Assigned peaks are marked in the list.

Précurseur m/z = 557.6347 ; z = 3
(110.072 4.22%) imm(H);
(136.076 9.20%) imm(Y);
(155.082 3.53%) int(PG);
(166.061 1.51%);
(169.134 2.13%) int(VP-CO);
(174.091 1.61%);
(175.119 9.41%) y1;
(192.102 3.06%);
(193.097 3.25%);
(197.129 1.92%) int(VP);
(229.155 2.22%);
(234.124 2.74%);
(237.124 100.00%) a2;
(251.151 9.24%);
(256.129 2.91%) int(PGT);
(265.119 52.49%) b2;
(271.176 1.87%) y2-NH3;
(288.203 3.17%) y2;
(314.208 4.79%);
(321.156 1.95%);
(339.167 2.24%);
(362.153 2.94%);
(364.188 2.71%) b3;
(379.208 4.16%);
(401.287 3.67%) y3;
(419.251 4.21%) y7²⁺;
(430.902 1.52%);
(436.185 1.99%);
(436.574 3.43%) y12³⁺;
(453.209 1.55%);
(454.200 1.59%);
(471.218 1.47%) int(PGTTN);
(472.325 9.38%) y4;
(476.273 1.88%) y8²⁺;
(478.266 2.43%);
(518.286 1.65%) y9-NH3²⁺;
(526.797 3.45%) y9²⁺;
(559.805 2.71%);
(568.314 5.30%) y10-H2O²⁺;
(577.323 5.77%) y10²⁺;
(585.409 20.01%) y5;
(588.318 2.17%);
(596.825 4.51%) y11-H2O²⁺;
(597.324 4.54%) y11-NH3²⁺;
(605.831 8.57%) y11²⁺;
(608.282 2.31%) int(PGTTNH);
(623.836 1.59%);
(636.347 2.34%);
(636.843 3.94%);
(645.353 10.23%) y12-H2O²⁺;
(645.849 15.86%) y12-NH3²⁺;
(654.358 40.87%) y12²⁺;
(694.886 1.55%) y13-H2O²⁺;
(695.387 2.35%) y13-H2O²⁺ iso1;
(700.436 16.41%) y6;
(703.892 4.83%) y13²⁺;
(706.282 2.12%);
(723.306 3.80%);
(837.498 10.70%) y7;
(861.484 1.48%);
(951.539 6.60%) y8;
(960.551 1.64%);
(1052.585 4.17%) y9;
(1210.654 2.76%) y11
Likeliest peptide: TYVPGTTNHDIALLR (0.99)
PTMs: none
Elemental formula: C74H119N21O23
Precursor mass error: +2.1 ppm
Protein's organism: Homo sapiens
Measured neutral mass: 1669.882 Da

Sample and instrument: The sample originates from Homo sapiens. Fragmentation = HCD.